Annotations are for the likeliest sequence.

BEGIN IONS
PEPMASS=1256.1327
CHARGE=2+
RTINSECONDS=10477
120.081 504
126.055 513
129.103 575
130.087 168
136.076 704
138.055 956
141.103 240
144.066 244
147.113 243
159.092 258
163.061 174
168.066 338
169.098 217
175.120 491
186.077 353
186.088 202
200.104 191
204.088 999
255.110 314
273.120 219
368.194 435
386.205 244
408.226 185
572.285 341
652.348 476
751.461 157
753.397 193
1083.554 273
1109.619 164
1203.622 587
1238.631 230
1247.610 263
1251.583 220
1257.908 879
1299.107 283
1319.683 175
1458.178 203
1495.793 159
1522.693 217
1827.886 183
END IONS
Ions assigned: immonium F at 120.081, y_1-H2O at 129.103, y_1-NH3 at 130.087, immonium Y at 136.076, y_1 at 147.113, immonium W at 159.092, b_2 at 186.088, b_3-H2O at 255.110, b_3 at 273.120, b_4-H2O at 368.194, b_4 at 386.205, y_4 at 408.226, b_5 at 572.285, y_6 at 652.348, y_7 at 753.397, y_10 at 1083.554, p-NH3 2+ at 1247.610, y_12 at 1319.683
Possible peptides:
1) [Carbamidomethyl]-AGSIWINTYEHVTTQTPFGGFK (prob. 40%)
2) none of these (prob. 60%)
Neutral mass: 2510.251 Da

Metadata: The sample under study is from Bombyx mori. Experimental condition: extract: HILIC glycopeptide enrichment, trypsin in-solution digest. For digestion, trypsin was used. The peptide ions were fragmented by HCD; the mass spectrometer was Q Exactive HF.